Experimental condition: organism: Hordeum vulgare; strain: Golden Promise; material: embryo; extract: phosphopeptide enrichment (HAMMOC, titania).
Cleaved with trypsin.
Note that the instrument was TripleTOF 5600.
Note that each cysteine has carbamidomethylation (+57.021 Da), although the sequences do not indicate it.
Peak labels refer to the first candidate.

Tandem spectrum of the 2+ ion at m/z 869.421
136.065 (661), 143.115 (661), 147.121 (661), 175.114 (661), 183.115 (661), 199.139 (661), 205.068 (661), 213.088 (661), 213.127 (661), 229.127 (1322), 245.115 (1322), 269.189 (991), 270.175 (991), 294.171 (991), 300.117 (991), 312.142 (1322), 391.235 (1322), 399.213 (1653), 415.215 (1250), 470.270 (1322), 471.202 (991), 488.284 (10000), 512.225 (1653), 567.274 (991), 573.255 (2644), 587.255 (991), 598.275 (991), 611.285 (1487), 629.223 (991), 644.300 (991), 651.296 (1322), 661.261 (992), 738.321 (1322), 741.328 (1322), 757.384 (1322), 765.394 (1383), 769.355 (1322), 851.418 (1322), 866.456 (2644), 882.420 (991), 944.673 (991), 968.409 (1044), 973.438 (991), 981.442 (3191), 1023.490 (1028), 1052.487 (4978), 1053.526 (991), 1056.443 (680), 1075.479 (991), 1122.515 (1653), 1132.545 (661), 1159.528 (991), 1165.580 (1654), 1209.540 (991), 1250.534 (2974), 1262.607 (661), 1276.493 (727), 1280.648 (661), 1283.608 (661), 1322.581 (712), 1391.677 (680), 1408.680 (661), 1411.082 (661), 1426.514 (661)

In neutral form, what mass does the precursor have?
1736.827 Da, i.e. (m/z − 1.00728) × 2.

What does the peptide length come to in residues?
It has 15 residues.

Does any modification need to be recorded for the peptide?
The answer is no.

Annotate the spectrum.
391.235 y3; 488.284 y4; 765.394 y6; 866.456 y7; 1052.487 y9; 1165.580 y10; 1408.680 y12; 769.355 y13 2+; 573.255 b5; 757.384 b7; 973.438 b9; 1250.534 b11; 1262.607 y11-H2O; 183.115 b2-H2O

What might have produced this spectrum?
VTEQDLADTYNPPFK (confidence 0.99)